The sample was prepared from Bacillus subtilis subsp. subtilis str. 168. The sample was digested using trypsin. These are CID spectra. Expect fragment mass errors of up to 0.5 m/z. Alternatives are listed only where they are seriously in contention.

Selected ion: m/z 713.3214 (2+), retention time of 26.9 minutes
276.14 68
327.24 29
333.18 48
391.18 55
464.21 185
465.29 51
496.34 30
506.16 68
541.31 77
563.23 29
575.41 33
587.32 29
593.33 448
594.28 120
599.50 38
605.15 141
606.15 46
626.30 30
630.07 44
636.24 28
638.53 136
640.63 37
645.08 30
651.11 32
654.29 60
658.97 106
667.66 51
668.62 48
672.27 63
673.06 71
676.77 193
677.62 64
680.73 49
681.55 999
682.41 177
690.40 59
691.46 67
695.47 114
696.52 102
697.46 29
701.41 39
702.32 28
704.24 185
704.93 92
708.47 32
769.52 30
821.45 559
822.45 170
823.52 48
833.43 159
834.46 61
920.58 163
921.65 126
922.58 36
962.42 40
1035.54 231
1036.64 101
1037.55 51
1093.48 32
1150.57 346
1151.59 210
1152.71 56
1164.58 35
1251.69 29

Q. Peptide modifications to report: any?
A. Yep: oxidation on M1.

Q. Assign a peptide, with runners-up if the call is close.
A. M[+15.9949]KDDVIDEMASR [very strong]

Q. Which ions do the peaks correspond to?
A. 333.18: y3; 464.21: y4; 593.33: y5; 708.47: y6; 821.45: y7; 920.58: y8; 1035.54: y9; 1150.57: y10; 276.14: b2; 391.18: b3; 506.16: b4; 605.15: b5; 833.43: b7; 962.42: b8; 1093.48: b9; 1164.58: b10; 1251.69: b11; 575.41: y5-H2O; 587.32: b5-H2O; 701.41: b6-NH3; 704.24: prec-H2O 2+; 465.29: y4 isotope; 594.28: y5 isotope; 606.15: b5 isotope; 822.45: y7 isotope; 834.46: b7 isotope; 1036.64: y9 isotope; 1151.59: y10 isotope

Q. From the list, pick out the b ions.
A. b2, b3, b4, b5, b7, b8, b9, b10 and b11.

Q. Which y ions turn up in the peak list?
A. y3, y4, y5, y6, y7, y8, y9 and y10.

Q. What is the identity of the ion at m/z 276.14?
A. At m/z 276.14: b2, corresponding to the first 2 residues (MK), charge 1+.